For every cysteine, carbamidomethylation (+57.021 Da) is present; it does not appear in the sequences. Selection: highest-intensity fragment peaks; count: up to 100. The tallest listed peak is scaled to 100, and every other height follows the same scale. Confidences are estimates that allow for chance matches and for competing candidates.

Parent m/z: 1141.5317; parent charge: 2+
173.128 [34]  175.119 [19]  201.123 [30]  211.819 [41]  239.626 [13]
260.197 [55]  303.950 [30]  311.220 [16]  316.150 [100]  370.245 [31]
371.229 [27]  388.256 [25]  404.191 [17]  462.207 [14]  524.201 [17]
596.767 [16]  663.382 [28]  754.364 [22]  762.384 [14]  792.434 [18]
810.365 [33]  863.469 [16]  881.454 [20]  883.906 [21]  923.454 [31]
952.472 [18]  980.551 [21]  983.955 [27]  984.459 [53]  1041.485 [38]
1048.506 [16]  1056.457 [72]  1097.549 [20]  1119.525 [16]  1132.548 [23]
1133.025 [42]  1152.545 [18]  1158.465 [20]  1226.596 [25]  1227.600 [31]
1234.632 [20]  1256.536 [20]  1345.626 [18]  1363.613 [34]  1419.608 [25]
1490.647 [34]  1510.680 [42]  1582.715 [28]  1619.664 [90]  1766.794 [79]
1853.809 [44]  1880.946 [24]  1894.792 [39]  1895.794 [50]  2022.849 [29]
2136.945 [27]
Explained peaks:
260.20,y2 +LK
388.26,y3 +Q
663.38,y5 +FQ
792.43,y6 +E
863.47,y7 +A
1097.55,y9 +AY
1226.60,y10 +E
1363.61,y11 +D[+21.9819]
1510.68,y12 +F
1766.79,y15 +GQA
883.91,y15²⁺
1853.81,y16 +S
983.96,y17²⁺ +L
1041.49,y18²⁺ +D
201.12,b2 +SL
316.15,b3 +D
1056.46,b10
1256.54,b12 +EA
1419.61,b13 +Y
1490.65,b14 +A
1619.66,b15 +E
1894.79,b17 +FQ
2022.85,b18 +Q
370.25,y3-H2O
371.23,y3-NH3
1345.63,y11-H2O
754.36,b8-H2O
173.13,a2
1132.55,parent-H2O²⁺
1133.03,parent-NH3²⁺
404.19,int(FQQ)
984.46,y17²⁺+i
1227.60,y10+i
1895.79,b17+i
Ranking:
1. SLDLSGQAFDEAYAEFQQLK with a sodium ion in place of a proton (+21.982 Da); the site is not settled, probability 90%
Protein's organism: Mus musculus
Observed mass: 2281.049 Da

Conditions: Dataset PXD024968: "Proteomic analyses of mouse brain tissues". The specimen is from Mus musculus. Digested with trypsin. Precursors were fragmented using HCD; instrument: Q Exactive HF.